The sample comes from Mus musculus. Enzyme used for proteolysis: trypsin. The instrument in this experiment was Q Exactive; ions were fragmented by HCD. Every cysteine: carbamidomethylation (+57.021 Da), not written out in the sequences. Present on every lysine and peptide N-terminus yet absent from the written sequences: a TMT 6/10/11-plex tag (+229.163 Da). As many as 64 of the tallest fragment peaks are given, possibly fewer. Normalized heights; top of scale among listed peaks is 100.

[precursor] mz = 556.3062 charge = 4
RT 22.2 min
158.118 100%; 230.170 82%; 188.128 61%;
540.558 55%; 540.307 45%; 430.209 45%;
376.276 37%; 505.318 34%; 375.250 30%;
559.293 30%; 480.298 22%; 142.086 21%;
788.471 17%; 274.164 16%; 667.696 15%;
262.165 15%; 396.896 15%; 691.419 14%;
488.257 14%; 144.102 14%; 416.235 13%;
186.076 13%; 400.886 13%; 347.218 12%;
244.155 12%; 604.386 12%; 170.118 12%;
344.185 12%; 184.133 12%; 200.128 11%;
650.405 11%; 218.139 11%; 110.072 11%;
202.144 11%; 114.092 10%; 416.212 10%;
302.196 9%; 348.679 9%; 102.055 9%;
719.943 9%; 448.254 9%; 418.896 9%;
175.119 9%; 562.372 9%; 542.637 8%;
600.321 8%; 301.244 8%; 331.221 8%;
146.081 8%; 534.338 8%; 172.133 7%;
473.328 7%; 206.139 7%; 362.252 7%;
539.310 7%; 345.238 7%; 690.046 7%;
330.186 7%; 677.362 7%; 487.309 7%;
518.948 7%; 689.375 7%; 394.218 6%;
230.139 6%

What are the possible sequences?
  ADRDGDKM(ox)APSVEK (99%)

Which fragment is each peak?
230.17: tag ion | 540.56: precursor-CH4SO⁴⁺ isotope | 540.31: precursor-CH4SO⁴⁺ | 430.21: b6²⁺ | 376.28: y1 | 505.32: y2 | 788.47: y5 | 691.42: y4 | 416.24: b2 | 244.16: y2-H2O²⁺ | 604.39: y3 | 344.19: b4²⁺ | 102.06: immonium E | 600.32: b7-NH3²⁺ | 487.31: y2-H2O

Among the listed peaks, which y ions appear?
y1, y2, y3, y4 and y5.

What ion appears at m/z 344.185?
Peak m/z 344.185 -> b4²⁺: the first 4 residues (ADRD), charge 2+.

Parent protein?
Cytoplasmic dynein 1 heavy chain 1 (Dync1h1, Q9JHU4), residues 169 to 182.

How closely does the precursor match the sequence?
Error in ppm: -1.1 (calculated m/z 556.3068).